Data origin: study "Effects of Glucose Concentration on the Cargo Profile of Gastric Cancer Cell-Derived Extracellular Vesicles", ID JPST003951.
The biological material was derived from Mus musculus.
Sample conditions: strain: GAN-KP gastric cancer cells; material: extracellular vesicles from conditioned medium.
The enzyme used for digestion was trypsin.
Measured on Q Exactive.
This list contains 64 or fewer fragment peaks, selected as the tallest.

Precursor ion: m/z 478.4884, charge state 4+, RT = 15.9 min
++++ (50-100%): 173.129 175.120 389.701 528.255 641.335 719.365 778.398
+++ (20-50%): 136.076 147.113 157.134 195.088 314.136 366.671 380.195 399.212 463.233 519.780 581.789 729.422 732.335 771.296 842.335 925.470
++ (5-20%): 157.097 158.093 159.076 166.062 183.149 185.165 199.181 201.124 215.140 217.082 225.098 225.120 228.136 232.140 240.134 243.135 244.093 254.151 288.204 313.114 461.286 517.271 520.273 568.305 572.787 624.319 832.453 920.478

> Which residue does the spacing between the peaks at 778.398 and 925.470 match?
For a gap of 147.072, the match is phenylalanine (F), with residue mass 147.068.

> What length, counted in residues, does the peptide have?
It contains 16 residues.

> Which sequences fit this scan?
VGHHSEEPLFHLESHR
Est. probability: 0.99

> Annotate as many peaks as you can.
y1 (175.120) | y3 (399.212) | y4 (528.255) | y5 (641.335) | y6 (778.398) | y6++ (389.701) | y7 (925.470) | y7++ (463.233) | y8++ (519.780) | y9++ (568.305) | b2 (157.097) | y1-NH3 (158.093) | y5-NH3 (624.319) | internal HLE (380.195)

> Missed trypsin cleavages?
No site was missed.

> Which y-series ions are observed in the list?
y1, y3, y4, y5, y6, y7, y8 and y9.

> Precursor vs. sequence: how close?
With a calculated m/z of 478.4869, the error comes to +3.2 ppm.